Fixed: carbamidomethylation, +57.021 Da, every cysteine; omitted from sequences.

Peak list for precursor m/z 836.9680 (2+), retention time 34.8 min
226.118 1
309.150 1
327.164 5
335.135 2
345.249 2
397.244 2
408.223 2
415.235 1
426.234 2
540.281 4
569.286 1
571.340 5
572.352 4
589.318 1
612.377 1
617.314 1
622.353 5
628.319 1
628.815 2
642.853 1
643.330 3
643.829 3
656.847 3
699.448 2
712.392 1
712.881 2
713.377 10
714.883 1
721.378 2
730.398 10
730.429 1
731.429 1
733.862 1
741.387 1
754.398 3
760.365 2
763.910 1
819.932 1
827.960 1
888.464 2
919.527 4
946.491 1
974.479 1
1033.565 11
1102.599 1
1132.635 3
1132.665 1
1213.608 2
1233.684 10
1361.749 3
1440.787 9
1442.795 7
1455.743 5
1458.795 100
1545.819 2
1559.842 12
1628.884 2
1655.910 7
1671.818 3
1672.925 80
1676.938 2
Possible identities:
  ITPQTVNGYKPEVVK - 99%
Modifications: none | Bonds covered: 11 of 14 | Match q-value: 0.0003
Fragment annotation: [(226.118, "internal PQ"), (327.164, "internal TPQ"), (335.135, "internal NGY"), (345.249, "y3"), (426.234, "internal PQTV"), (540.281, "internal PQTVN"), (571.340, "y5"), (622.353, "b6-H2O"), (699.448, "y6"), (721.378, "y13-NH3 2+"), (754.398, "b7"), (763.910, "b14 2+"), (827.960, "prec-H2O 2+"), (919.527, "y8"), (974.479, "b9"), (1033.565, "y9"), (1102.599, "b10"), (1132.635, "y10"), (1233.684, "y11"), (1361.749, "y12"), (1440.787, "y13-H2O"), (1458.795, "y13"), (1559.842, "y14"), (1672.925, "prec")]

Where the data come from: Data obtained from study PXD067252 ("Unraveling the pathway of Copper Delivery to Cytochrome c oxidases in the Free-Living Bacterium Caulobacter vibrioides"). The origin of the sample is Caulobacter vibrioides NA1000. Sample details: strain: NA1000; material: whole cells. Proteins were subjected to digestion with trypsin. These spectra were measured on timsTOF Pro.